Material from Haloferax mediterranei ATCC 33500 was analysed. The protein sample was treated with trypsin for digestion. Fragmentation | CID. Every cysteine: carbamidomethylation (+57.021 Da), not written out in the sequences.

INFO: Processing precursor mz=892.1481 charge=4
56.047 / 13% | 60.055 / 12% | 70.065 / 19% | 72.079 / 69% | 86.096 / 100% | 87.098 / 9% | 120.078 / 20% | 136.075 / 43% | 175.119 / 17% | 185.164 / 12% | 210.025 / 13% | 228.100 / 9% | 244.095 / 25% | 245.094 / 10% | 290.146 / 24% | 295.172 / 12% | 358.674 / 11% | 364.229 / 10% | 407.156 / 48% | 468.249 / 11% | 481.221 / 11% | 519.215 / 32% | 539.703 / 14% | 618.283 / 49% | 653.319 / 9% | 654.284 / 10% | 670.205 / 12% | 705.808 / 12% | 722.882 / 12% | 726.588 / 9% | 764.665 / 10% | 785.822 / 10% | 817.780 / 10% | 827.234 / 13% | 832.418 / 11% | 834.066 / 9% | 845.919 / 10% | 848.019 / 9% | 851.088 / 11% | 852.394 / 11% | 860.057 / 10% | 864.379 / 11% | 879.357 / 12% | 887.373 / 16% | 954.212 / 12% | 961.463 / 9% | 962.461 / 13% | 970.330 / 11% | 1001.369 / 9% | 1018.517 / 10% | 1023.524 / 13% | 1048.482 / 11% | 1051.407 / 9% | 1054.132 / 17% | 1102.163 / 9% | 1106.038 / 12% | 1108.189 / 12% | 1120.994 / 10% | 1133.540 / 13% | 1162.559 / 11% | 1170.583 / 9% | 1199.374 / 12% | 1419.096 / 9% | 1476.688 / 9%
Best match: NEYPEMDESFDYPVFHYTQLVETLVNDDR
Conf.: 90%
Chemical formula: C159H225N37O55S | Monoisotopic mass: 3564.5667 Da | Share of listed intensity explained: 50% | Bond coverage: 10 of 28 | Source protein: 4Fe-4S dicluster domain-containing protein (hdrD, I3R150) | Residues: 529-557 | Neutral mass: 3564.563 Da
Peak identities: 86.10 Imm-L/I | 72.08 Imm-V | 618.28 y5 | 407.16 b3 | 136.08 Imm-Y | 519.22 y4 | 244.10 b2 | 290.15 y2 | 120.08 Imm-F | 70.07 Imm-P | 175.12 y1 | 1023.52 y17++ | 1108.19 y27+++ | 832.42 y7 | 1162.56 y19++ | 87.10 Imm-L/I M+1 | 961.46 y8